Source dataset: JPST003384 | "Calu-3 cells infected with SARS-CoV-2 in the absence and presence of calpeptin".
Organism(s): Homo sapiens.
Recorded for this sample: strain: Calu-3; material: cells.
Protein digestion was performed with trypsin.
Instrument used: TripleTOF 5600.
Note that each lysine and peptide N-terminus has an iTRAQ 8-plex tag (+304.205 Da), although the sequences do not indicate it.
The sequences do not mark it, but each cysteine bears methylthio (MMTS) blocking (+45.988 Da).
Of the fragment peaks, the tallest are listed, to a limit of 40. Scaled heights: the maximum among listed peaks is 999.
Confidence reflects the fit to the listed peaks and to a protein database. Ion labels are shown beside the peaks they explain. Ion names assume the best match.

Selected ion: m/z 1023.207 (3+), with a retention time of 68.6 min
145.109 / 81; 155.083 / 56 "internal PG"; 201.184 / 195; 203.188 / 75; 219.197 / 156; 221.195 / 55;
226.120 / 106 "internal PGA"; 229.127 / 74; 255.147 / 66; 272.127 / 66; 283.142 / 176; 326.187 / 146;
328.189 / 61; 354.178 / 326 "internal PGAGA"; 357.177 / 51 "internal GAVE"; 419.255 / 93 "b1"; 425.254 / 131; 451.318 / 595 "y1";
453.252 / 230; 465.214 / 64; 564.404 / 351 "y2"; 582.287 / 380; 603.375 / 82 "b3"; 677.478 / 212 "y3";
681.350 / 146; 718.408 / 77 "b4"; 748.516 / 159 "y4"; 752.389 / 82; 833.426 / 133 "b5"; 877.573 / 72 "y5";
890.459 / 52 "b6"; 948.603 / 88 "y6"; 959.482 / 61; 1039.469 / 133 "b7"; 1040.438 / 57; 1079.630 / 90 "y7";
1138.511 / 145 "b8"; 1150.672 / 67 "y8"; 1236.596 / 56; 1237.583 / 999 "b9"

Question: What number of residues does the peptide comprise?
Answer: Its length is 25 residues.

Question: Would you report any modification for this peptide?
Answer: Nope.

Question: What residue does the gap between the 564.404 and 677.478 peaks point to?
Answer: The difference is 113.074, which corresponds to leucine or isoleucine (L/I), residue mass 113.084.

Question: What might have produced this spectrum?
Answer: NAIDDGCVVPGAGAVEVAMAEALIK (confidence 99%)

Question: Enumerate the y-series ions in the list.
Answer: y1, y2, y3, y4, y5, y6, y7 and y8.